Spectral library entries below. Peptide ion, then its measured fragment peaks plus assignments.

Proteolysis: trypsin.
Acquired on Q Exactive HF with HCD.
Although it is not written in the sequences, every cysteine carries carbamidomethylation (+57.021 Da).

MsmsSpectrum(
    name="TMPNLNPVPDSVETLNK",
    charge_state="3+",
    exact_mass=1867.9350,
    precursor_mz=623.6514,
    ms2=[(101.071,9),(120.081,32),(129.103,15,"y1-H2O"),(133.061,15),(136.075,21),(147.112,8,"y1"),(156.076,7),(157.097,61),(159.092,7),(169.133,25),(186.087,10),(187.071,9),(191.118,28),(199.180,16),(200.139,10),(204.097,7),(205.101,60,"a2"),(212.103,39),(213.087,13),(219.112,29),(226.118,8),(228.134,18),(233.095,19,"b2"),(233.164,9),(239.094,13),(261.155,25,"y2"),(276.064,18),(300.118,14,"int PDS"),(304.181,7),(325.186,20,"int PNL"),(336.163,19),(357.178,7),(374.239,11,"y3"),(389.148,11),(399.189,7,"int VPDS"),(411.232,7),(439.229,57,"int PNLN"),(444.193,8,"b4"),(447.254,10),(475.287,10,"y4"),(488.278,7),(501.759,13,"y9^2"),(519.258,10),(528.229,9,"int PDSVE"),(536.280,17,"int PNLNP"),(540.262,7),(559.321,16),(604.332,13,"y5"),(607.352,12),(614.350,8),(629.283,8),(635.344,11),(653.310,9,"b6-H2O"),(671.318,26,"b6"),(688.360,22),(724.349,9),(790.427,12,"y7"),(801.444,11),(915.493,25),(946.529,7),(1002.508,100,"y9"),(1020.530,8),(1028.577,6),(1198.636,7,"y11")]
)
Estimated probability: 0.99